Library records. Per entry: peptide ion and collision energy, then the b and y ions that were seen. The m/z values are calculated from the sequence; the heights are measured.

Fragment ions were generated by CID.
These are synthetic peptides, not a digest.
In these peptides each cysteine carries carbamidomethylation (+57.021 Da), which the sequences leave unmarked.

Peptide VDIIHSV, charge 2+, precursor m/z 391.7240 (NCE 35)
(205.118 3) y2
(215.103 48) b2
(284.676 5) y5^2
(328.187 13) b3
(333.184 2) b6^2
(342.177 14) y3
(441.271 3) b4
(455.261 36) y4
(568.345 100) y5
(578.330 3) b5
(665.362 4) b6
(683.372 26) y6

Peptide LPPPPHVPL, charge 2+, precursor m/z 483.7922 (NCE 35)
(211.144 27) b2
(229.155 39) y2
(308.197 3) b3
(328.223 3) y3
(369.719 3) b7^2
(378.724 64) y7^2
(418.245 4) b8^2
(427.250 51) y8^2
(639.361 2) b6
(659.388 6) y6
(738.430 37) b7
(756.440 100) y7
(853.493 1) y8

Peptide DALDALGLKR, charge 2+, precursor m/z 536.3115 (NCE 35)
(175.119 11) y1
(187.071 18) b2
(293.705 3) y5^2
(300.155 20) b3
(303.214 10) y2
(329.224 21) y6^2
(386.737 30) y7^2
(415.182 20) b4
(416.298 14) y3
(443.279 87) y8^2
(473.319 100) y4
(478.798 81) y9^2
(486.219 27) b5
(586.404 57) y5
(599.304 8) b6
(656.325 6) b7
(657.441 74) y6
(769.409 6) b8
(772.468 85) y7
(885.552 14) y8

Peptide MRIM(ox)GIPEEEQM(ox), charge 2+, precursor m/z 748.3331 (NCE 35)
(294.112 2) y2
(548.268 4) b4
(552.197 1) y4
(665.810 5) b11^2
(682.813 5) y11^2
(718.374 100) b6
(778.292 93) y6
(944.469 5) b8
(948.398 3) y8
(1073.512 6) b9
(1202.554 6) b10
(1208.517 2) y10
(1330.613 4) b11

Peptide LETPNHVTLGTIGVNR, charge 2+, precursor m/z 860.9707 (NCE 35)
(289.162 2) y2
(344.182 2) b3
(445.252 10) y4
(446.730 1) b8^2
(515.306 3) y10^2
(531.783 2) b10^2
(555.277 2) b5
(558.336 6) y5
(582.306 3) b11^2
(583.836 13) y11^2
(638.848 13) b12^2
(640.857 7) y12^2
(659.383 8) y6
(667.359 2) b13^2
(689.383 53) y13^2
(692.336 9) b6
(716.405 38) y7
(739.907 100) y14^2
(773.915 11) b15^2
(791.405 23) b7
(804.429 2) y15^2
(829.489 29) y8
(892.452 6) b8
(930.537 81) y9
(1005.536 12) b9
(1029.605 37) y10
(1062.558 4) b10
(1163.605 3) b11
(1166.664 17) y11
(1276.690 7) b12
(1280.707 5) y12
(1333.711 2) b13
(1377.760 9) y13
(1432.779 4) b14
(1546.822 3) b15

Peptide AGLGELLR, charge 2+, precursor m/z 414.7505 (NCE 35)
(129.066 4) b2
(175.119 14) y1
(242.150 23) b3
(265.668 1) y4^2
(288.203 19) y2
(299.171 9) b4
(350.721 83) y6^2
(379.232 10) y7^2
(401.287 27) y3
(428.214 8) b5
(530.330 22) y4
(541.298 8) b6
(587.351 100) y5
(654.382 10) b7
(700.435 11) y6
(757.457 7) y7

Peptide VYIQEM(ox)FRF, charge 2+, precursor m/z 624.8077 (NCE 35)
(263.139 38) b2
(322.187 14) y2
(376.223 11) b3
(437.200 4) y6^2
(469.256 18) y3
(493.742 62) y7^2
(504.282 6) b4
(542.268 100) b8^2
(575.273 13) y8^2
(616.291 18) y4
(633.324 3) b5
(745.334 43) y5
(780.360 7) b6
(873.392 61) y6
(927.428 7) b7
(986.476 56) y7
(1083.529 3) b8
(1149.540 2) y8

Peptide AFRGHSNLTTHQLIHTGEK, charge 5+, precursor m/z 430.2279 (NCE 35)
(147.113 15) y1
(217.616 15) y4^2
(285.151 77) b5^2
(286.145 8) y5^2
(328.667 31) b6^2
(333.177 23) y3
(354.861 23) y9^3
(385.688 23) b7^2
(399.229 100) y7^2
(408.207 62) b11^3
(422.226 38) y11^3
(434.225 15) y4
(442.230 23) b8^2
(450.894 77) b12^3
(459.921 8) y12^3
(463.259 23) y8^2
(488.588 38) b13^3
(492.754 69) b9^2
(497.935 15) y13^3
(526.946 54) y14^3
(531.788 15) y9^2
(543.278 8) b10^2
(569.294 23) b5
(571.283 15) y5
(571.969 38) b15^3
(611.807 23) b11^2
(632.836 15) y11^2
(689.378 8) y12^2
(732.379 15) b13^2
(788.921 15) b14^2

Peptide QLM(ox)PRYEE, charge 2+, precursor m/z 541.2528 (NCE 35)
(242.150 8) b2
(277.103 2) y2
(347.164 2) y5^2
(389.185 8) b3
(420.681 10) y6^2
(440.166 4) y3
(467.726 9) b7^2
(477.223 2) y7^2
(596.267 3) y4
(693.320 100) y5
(840.356 19) y6
(934.445 2) b7

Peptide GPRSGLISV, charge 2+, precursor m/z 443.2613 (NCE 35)
(205.118 54) y2
(228.122 2) b5^2
(311.183 2) b3
(318.202 6) y3
(341.206 6) b7^2
(366.224 1) y7^2
(384.722 54) b8^2
(398.215 2) b4
(414.751 20) y8^2
(431.286 1) y4
(568.320 14) b6
(575.340 2) y6
(681.404 100) b7
(768.436 15) b8

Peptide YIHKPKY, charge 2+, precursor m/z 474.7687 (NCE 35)
(182.081 4) y1
(277.155 19) b2
(310.176 2) y2
(336.695 100) y5^2
(384.232 50) b6^2
(393.237 20) y6^2
(407.229 19) y3
(414.214 26) b3
(535.324 23) y4
(542.309 10) b4
(672.383 83) y5
(767.456 5) b6
(785.467 3) y6